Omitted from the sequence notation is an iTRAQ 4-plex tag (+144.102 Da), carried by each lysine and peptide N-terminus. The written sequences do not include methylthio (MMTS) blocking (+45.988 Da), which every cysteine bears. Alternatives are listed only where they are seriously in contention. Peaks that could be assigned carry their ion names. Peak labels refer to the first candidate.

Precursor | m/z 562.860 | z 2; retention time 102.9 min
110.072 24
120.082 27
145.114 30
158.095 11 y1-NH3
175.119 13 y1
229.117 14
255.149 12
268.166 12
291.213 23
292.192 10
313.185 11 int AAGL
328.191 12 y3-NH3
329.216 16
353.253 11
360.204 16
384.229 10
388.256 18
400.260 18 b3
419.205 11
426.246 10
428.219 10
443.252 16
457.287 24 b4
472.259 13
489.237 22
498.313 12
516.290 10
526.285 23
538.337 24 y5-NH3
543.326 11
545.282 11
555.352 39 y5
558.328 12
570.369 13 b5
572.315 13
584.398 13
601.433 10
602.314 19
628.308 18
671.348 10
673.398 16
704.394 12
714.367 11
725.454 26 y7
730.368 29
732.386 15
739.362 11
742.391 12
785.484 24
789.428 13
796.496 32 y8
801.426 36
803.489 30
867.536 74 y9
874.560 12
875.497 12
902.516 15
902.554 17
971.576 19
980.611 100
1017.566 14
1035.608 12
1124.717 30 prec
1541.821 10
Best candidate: IAAGLPLGIR
Probability correct: 0.99
Modifications: only the fixed ones; Molecular formula: C49[13C]3H93N14[15N]O12; Calculated monoisotopic mass: 1123.7199 Da; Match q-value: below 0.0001; Order not shown by the fragments: P6-I9

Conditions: organism=Acidithiobacillus ferrooxidans ATCC 53993. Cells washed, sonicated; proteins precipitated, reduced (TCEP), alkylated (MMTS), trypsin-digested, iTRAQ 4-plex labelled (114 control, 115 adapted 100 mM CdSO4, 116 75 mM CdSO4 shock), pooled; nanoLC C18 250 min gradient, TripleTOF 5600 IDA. Experimental condition: strain: ATCC 53993; material: cells; itraq mix: control (114), adapted to 100 mM CdSO4 (115), 60 min shock in 75 mM CdSO4 (116). Protein cleavage by trypsin. The experiment used TripleTOF 5600 as its mass spectrometer.